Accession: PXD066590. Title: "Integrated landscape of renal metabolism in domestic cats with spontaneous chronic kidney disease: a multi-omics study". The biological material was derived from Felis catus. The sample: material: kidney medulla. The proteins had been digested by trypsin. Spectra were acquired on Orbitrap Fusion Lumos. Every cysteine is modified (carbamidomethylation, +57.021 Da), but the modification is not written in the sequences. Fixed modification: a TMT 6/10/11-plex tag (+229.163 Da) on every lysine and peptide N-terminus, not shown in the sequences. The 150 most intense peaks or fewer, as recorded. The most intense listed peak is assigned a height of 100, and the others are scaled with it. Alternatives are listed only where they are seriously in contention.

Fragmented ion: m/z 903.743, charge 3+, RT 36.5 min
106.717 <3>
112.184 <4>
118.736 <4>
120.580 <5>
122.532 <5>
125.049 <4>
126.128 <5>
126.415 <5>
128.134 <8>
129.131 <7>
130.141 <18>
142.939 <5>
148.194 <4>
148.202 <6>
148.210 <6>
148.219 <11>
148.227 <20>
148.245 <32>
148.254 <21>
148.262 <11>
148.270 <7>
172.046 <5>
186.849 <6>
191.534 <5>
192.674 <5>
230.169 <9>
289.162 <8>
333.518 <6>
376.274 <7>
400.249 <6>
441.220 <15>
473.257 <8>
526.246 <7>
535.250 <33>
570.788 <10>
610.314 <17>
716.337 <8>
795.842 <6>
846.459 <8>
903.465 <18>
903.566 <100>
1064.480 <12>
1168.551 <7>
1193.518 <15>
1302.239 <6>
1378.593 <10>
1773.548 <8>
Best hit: QDHPSSMGVYGQESGGFSGPGENR (0.90)
Molecular formula: C110[13C]4H170N33[15N]O41S
Calculated mass: 2708.2088 Da
Organism: Felis catus
Order not shown by the fragments: Q1-D2, P4-S6, M7-G8, V9-Y10, G11-Q12, S14-F17, S18-E22, N23-R24
Annotation:
m/z 289.162: y2 +NR
m/z 716.337: y7
m/z 1064.480: y11
m/z 1193.518: y12 +E
m/z 1378.593: y14 +GQ
m/z 473.257: b2 +QD
m/z 610.314: b3 +H
m/z 441.220: b6²⁺ +PSS
m/z 535.250: b8²⁺ +MG
m/z 526.246: b8-H2O²⁺
m/z 230.169: intact tag
m/z 126.128: reporter ion
m/z 128.134: reporter ion
m/z 129.131: reporter ion
m/z 130.141: reporter ion